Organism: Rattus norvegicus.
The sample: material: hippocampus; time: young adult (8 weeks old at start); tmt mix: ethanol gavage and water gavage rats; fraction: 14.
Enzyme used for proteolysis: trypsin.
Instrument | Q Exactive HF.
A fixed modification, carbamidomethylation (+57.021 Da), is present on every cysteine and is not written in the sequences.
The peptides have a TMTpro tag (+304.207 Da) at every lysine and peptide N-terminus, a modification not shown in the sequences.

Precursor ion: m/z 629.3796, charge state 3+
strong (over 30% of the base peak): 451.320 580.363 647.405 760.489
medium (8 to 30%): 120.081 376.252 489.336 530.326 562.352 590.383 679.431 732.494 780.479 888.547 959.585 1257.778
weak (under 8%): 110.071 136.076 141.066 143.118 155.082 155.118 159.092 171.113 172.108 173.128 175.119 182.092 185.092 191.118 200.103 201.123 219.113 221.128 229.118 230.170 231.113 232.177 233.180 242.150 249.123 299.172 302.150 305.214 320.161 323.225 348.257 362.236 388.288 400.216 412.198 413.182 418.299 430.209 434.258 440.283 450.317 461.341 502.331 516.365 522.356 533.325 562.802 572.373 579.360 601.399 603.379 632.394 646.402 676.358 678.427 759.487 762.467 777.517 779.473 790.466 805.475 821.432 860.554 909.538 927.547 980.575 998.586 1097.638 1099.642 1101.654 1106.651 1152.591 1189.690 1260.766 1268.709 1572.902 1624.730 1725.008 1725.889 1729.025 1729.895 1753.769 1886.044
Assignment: AITGIQAFTVEK
ID confidence: 99%
Explained intensity: 78%
Protein: Glutaryl-CoA dehydrogenase, mitochondrial (Gcdh, A6IY64)
Residues: 436-447
Neutral mass: 1885.117 Da
Peak annotations:
y1+: 451.320
y2+: 580.363
y3+: 679.431
y4+: 780.479
y5+: 927.547
y6+: 998.586
b1+: 376.252
b2+: 489.336
b3+: 590.383
b4+: 647.405
b5+: 760.489
b6+: 888.547
b7+: 959.585
b8+: 1106.651
y2-H2O+: 562.352
y4-H2O+: 762.467
y5-H2O+: 909.538
y6-H2O+: 980.575
b3-H2O+: 572.373
b9-H2O+: 1189.690
a1+: 348.257
a2+: 461.341
a5+: 732.494
a6+: 860.554
GI-CO internal: 143.118
GI internal: 171.113
QA-CO internal: 172.108
TV-CO internal: 173.128
AF-CO internal: 191.118
QA internal: 200.103
TV internal: 201.123
AF internal: 219.113
FT-CO internal: 221.128
VE internal: 229.118
FT-H2O internal: 231.113
IQ internal: 242.150
FT internal: 249.123
GIQ internal: 299.172
AFT-H2O internal: 302.150
AFT internal: 320.161
TGIQ internal: 400.216
imm F: 120.081
tag ion: 305.214